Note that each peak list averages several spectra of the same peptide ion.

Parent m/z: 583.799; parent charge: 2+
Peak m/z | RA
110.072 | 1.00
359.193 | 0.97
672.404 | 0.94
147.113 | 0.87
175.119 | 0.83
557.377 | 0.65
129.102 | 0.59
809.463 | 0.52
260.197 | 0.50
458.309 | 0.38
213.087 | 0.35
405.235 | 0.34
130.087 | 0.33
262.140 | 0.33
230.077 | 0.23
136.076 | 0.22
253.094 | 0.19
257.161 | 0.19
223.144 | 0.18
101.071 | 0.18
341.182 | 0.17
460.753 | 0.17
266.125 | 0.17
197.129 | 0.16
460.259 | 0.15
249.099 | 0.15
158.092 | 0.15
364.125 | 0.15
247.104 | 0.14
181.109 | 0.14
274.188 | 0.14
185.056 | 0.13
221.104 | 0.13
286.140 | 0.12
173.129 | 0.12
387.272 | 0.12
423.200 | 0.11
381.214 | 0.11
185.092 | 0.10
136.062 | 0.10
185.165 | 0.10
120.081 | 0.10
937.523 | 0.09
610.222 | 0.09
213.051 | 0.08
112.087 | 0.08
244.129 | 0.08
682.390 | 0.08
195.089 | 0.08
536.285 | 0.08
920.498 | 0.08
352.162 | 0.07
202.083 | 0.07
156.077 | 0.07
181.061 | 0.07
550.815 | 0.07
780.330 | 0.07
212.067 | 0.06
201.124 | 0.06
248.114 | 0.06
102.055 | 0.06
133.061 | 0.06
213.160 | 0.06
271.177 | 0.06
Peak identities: 175.12 (y1 +R); 274.19 (y2 +V); 387.27 (y3 +I); 458.31 (y4 +A); 557.38 (y5 +V); 672.40 (y6 +D); 809.46 (y7 +H); 405.24 (y7^2+); 937.52 (y8 +Q); 230.08 (b2 +NN(deam)); 610.22 (b5 +QHD); 780.33 (b7 +VA); 158.09 (y1-NH3); 257.16 (y2-NH3); 920.50 (y8-NH3); 460.26 (y8-H2O^2+); 460.75 (y8-NH3^2+); 212.07 (b2-H2O); 213.05 (b2-NH3); 202.08 (a2); 185.17 (IV-CO internal); 213.16 (IV internal); 253.09 (HD internal); 266.13 (QH internal); 286.14 (DVA internal); 352.16 (HDV internal); 423.20 (HDVA internal); 101.07 (imm Q); 110.07 (imm H); 112.09 (imm R-NH3)
Peptide: NN(deam)QHDVAIVR
ID confidence: 60%
Also possible: N(deam)NQHDVAIVR [35%]
Same sequence; the site is what is uncertain.
Source protein: 2-oxoglutarate dehydrogenase E1 component (sucA, P0AFG3)
Position in protein: 835-844
Protein's organism: Escherichia coli

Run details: The biological source of the sample is Escherichia coli. How were the ions fragmented? By HCD.